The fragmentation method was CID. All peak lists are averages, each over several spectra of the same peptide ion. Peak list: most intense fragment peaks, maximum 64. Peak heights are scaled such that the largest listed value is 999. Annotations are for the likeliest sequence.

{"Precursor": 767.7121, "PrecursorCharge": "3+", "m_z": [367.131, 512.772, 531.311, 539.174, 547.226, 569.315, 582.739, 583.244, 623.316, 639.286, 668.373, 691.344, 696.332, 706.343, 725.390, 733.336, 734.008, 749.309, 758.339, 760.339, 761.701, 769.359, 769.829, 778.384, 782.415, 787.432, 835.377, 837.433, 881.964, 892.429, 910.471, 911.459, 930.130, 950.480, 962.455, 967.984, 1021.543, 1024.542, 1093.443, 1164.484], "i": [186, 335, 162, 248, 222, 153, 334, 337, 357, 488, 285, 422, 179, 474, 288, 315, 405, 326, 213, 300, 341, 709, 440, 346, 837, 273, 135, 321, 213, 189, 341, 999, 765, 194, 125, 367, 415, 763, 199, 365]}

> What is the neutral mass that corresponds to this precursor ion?
2300.114 Da, which is the difference m/z − 1.00728 multiplied by 3.

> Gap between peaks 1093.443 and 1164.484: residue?
The residue mass of alanine (A) is 71.037, which matches the gap of 71.041.

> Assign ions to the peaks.
911.459: y9+
782.415: y8+
1024.542: y10+
639.286: b13++
691.344: y21+++
967.984: y20++
1164.484: b12+
910.471: y19++
761.701: precursor-H2O+++
583.244: b12++ isotope
512.772: y10++
582.739: b12++
749.309: b7+
760.339: b15++
725.390: y7+
668.373: y6+
539.174: b5+
547.226: b11++
881.964: y18++
1093.443: b11+
367.131: b3+
531.311: y5+
569.315: y11++

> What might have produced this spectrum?
#1 NDHDGPIGSAEAILEGGHTGVVR	very strong